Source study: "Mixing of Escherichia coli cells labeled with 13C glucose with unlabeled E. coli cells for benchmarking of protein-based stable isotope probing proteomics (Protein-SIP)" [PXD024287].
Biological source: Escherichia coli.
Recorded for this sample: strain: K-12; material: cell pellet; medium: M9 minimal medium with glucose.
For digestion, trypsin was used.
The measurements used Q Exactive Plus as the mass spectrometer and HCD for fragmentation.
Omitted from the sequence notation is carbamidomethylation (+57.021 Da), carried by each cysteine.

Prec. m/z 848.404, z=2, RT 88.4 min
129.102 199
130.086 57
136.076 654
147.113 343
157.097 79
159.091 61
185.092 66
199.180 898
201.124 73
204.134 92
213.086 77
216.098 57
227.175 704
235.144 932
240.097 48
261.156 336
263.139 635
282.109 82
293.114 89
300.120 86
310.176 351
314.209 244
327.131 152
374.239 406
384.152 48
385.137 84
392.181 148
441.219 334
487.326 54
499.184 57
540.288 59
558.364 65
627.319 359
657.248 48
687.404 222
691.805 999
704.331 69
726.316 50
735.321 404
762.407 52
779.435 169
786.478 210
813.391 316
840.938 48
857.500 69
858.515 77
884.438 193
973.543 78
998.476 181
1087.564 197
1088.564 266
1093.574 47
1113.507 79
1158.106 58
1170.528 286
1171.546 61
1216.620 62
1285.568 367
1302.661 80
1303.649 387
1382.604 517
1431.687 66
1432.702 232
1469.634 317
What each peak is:
* 147.113 = y1
* 310.176 = y2
* 441.219 = y3
* 540.288 = y4
* 627.319 = y5
* 813.391 = y6
* 884.438 = y7
* 998.476 = y8
* 1113.507 = y9
* 1170.528 = y10
* 1285.568 = y11
* 1382.604 = y12
* 691.805 = y12 2+
* 1469.634 = y13
* 735.321 = y13 2+
* 227.175 = b2
* 314.209 = b3
* 129.102 = y1-H2O
* 130.086 = y1-NH3
* 726.316 = y13-H2O 2+
* 199.180 = a2
* 157.097 = SP-CO internal
* 185.092 = SP internal
* 201.124 = LS internal
* 213.086 = PD internal
* 282.109 = SPD-H2O internal
* 300.120 = SPD internal
* 385.137 = PDGD internal
* 136.076 = Imm-Y
* 159.091 = Imm-W
Suggested sequence: LLSPDGDNAWSVMYK
Conf.: 99%
Lower-ranked matches: none in contention
Mods: none
Elemental formula: C76H114N18O24S
Calculated mass: 1694.7974 Da
Matched intensity: 60%
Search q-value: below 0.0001
Source protein: Uncharacterized protein YejG (yejG, P0AD21)
Residues: 46-60
Taxon: Escherichia coli
Precursor neutral mass: 1694.793 Da
Further peaks fit a co-eluting peptide: VYESQDDAVEAILGGK (2+), giving y2 204.134, y3 261.156, b2 263.139, y4 374.239, b3 392.181, y5 487.326, y6 558.364, y7 687.404, y11 1087.564, y13 1302.661, y14 1431.687